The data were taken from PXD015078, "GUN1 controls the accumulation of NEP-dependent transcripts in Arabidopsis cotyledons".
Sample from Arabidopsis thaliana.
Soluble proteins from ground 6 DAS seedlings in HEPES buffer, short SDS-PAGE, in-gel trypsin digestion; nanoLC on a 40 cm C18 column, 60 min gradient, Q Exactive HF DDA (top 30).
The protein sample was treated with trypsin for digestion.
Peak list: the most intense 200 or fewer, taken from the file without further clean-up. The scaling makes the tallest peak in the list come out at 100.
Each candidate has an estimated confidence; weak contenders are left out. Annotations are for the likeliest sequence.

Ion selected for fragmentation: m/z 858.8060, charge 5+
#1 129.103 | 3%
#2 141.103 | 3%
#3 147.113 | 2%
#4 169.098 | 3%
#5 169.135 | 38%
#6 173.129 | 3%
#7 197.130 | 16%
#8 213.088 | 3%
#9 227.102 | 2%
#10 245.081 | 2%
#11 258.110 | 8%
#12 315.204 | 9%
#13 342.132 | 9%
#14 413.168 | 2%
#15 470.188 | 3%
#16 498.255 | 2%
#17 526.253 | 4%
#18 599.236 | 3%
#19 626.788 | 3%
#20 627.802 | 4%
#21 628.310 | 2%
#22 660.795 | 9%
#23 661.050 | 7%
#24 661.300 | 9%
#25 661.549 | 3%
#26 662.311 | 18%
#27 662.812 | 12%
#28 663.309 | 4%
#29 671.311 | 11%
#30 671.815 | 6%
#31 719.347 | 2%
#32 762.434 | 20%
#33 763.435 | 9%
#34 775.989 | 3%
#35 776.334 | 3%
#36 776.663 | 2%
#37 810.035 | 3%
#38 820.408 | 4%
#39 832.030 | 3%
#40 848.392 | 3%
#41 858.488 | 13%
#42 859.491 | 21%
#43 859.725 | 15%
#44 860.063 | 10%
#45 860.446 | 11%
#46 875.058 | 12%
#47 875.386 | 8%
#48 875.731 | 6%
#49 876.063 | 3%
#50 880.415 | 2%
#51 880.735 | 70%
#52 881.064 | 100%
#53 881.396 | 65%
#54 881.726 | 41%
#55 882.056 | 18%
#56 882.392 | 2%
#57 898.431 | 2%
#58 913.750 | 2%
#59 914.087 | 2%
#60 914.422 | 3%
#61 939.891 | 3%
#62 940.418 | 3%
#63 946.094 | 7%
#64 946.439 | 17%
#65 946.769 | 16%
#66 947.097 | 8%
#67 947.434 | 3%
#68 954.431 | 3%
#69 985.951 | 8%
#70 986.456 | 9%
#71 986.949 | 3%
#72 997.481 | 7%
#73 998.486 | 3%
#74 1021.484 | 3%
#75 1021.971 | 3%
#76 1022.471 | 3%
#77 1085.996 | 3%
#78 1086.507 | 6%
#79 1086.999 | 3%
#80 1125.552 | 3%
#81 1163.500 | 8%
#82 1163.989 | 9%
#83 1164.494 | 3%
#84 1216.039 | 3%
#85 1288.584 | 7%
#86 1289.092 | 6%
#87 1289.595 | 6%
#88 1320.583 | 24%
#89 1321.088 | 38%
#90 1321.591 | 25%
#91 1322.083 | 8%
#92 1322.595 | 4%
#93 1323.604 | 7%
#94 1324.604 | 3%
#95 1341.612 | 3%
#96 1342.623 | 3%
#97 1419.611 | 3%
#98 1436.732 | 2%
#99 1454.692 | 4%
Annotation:
147.113	y(1)
315.204	y(3)
762.434	y(7)
820.408	y(14)^2+
985.951	y(17)^2+
1021.484	y(18)^2+
1085.996	y(19)^2+
810.035	y(21)^3+
848.392	y(22)^3+
1320.583	y(23)^2+
880.735	y(23)^3+
913.750	y(24)^3+
946.094	y(25)^3+
169.098	b(2)
413.168	b(4)
526.253	b(5)
898.431	b(8)
997.481	b(9)
1125.552	b(10)
627.802	b(11)^2+
1341.612	b(12)
671.311	b(12)^2+
1454.692	b(13)
129.103	y(1)-18
1288.584	y(23)-64^2+
880.415	b(8)-18
1323.604	b(12)-18
662.311	b(12)-18^2+
719.347	b(13)-17^2+
141.103	a(2)
498.255	a(5)
169.135	int(PV-28)
197.130	int(PV)
213.088	int(PD)
227.102	int(PE)
258.110	int(QE)
342.132	int(PED)
470.188	int(PDEQ)
599.236	int(PDEQE)
662.812	b(12)-18^2+ isotope
663.309	b(12)-18^2+ 2nd isotope
671.815	b(12)^2+ isotope
763.435	y(7) isotope
881.064	y(23)^3+ isotope
881.396	y(23)^3+ 2nd isotope
881.726	y(23)^3+ 3rd isotope
914.087	y(24)^3+ isotope
914.422	y(24)^3+ 2nd isotope
986.456	y(17)^2+ isotope
986.949	y(17)^2+ 2nd isotope
998.486	b(9) isotope
1086.507	y(19)^2+ isotope
1086.999	y(19)^2+ 2nd isotope
1289.092	y(23)-64^2+ isotope
1289.595	y(23)-64^2+ 2nd isotope
1321.088	y(23)^2+ isotope
1321.591	y(23)^2+ 2nd isotope
1322.083	y(23)^2+ 3rd isotope
1324.604	b(12)-18 isotope
1342.623	b(12) isotope
Call: APEDLKDEVQESIPVPDEQEASEDHDEVM[Oxidation]LHPVHNPAK
P(correct): 0.99
Modifications: oxidation on M29; Molecular formula: C182H281N49O69S; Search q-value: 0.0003; Residues whose order the peaks leave open: A1-P2, E3-D4, K6-E8, E18-Q19, S22-D24, H25-H31, P32-N35, P36-A37